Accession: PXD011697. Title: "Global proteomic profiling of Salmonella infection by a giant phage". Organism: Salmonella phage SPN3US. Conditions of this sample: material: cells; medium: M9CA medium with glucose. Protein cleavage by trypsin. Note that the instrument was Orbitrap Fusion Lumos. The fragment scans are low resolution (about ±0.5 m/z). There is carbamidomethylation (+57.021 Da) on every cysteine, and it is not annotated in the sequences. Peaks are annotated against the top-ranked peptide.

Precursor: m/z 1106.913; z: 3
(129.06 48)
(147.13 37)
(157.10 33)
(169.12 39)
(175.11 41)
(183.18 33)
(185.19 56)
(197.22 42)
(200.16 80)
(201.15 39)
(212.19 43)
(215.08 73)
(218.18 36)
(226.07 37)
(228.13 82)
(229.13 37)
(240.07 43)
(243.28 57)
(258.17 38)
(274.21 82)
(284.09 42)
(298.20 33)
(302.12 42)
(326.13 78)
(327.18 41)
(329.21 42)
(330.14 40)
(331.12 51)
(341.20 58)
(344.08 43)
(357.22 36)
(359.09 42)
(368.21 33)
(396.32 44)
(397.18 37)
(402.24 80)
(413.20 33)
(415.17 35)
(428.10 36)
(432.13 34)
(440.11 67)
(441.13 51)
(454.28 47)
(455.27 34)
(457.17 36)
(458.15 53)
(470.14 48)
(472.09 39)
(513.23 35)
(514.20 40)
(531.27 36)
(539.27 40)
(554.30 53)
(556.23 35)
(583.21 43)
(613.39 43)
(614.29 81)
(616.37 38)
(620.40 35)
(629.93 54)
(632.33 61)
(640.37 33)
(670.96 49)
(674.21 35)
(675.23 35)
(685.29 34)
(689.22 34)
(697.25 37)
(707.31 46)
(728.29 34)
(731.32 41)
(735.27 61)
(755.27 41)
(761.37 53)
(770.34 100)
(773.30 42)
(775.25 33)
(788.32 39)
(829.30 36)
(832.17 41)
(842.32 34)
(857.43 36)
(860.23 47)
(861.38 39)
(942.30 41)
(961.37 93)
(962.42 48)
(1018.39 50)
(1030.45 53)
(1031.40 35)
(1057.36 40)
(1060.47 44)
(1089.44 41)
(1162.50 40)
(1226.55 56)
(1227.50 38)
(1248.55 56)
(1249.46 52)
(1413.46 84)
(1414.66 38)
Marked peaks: [(147.13, "y1"), (218.18, "y2"), (331.12, "y3"), (402.24, "y4"), (531.27, "y5"), (632.33, "y6"), (731.32, "y7"), (961.37, "y9"), (1060.47, "y10"), (1248.55, "y12"), (344.08, "b3"), (415.17, "b4"), (472.09, "b5"), (674.21, "b7"), (773.30, "b8"), (1030.45, "b11"), (215.08, "a2"), (860.23, "y8 or b9"), (962.42, "y9 iso1"), (1031.40, "b11 iso1"), (1249.46, "y12 iso1")]
ID: EITAGSDVSGLVEAGTVQVSGLSTVTEVTEALAK, confident, 99%
Chemical formula: C141H240N36O55 | Theoretical neutral mass: 3317.7090 Da | Explained intensity: 23% | Cleavages seen: 16 of 33 | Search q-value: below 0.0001 | Protein: YdgH/BhsA/McbA-like domain-containing protein (SPN3US_0172, G5DER5) | Protein's organism: Salmonella phage | Order not shown by the fragments: E1-T3, S6-D7, S9-L11, V12-L22, S23-T24, T26-E27